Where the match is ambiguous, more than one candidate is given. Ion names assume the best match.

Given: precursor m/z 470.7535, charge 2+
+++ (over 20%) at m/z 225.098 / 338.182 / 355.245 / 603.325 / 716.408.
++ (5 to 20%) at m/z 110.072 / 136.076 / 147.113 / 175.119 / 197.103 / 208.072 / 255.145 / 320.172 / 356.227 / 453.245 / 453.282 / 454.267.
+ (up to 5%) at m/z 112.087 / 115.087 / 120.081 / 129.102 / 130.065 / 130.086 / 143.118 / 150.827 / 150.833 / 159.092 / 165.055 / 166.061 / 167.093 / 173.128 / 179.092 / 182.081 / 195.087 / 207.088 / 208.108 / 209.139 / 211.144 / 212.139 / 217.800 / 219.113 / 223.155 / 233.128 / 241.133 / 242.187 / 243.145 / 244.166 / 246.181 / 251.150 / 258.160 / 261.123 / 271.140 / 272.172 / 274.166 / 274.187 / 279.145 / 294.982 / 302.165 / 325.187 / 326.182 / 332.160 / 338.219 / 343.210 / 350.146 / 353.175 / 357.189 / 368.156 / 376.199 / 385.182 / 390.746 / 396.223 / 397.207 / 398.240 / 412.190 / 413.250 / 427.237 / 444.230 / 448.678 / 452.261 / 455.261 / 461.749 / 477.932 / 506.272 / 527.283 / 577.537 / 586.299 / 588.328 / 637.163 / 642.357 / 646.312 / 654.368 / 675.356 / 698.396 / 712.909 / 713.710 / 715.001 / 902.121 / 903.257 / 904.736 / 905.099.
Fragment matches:
y1 +R	175.12
y2 +P	272.17
y3 +A	343.21
y4 +Y	506.27
y5 +P	603.33
y5 2+	302.17
y6 +L	716.41
y7 2+ +H	427.24
b2 +SH	225.10
b3 +L	338.18
y2-NH3	255.15
y3-NH3	326.18
y5-NH3	586.30
b2-H2O	207.09
b3-H2O	320.17
a2	197.10
prec-H2O 2+	461.75
int LP	211.14
int HL-CO	223.16
int PY-CO	233.13
int HL	251.15
int PY	261.12
int PYA	332.16
Imm-H	110.07
Imm-R-NH3	112.09
Imm-Y	136.08
Peptide call: SHLPYAPR - near certain, 99%
Mods: none
Molecular formula: C43H65N13O11
Calculated monoisotopic mass: 939.4926 Da
Matched intensity: 61%
Cleavages seen: 7 of 7
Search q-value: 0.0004
Protein: Protein involved in high osmolarity signaling pathway (A0A0F7SF90)
Order taken from the database: none

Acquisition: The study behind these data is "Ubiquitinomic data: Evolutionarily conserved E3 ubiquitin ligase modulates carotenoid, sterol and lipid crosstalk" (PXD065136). The sample was obtained from Phaffia rhodozyma. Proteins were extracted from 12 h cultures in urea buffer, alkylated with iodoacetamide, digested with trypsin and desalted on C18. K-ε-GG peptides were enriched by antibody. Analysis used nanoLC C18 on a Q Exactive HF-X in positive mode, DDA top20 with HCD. Sample conditions: strain: CBS 6938; material: cells; time: 12 h culture; extract: K-ε-GG ubiquitin remnant peptide enrichment. Enzyme used for proteolysis: trypsin. Setup: Q Exactive HF-X, HCD.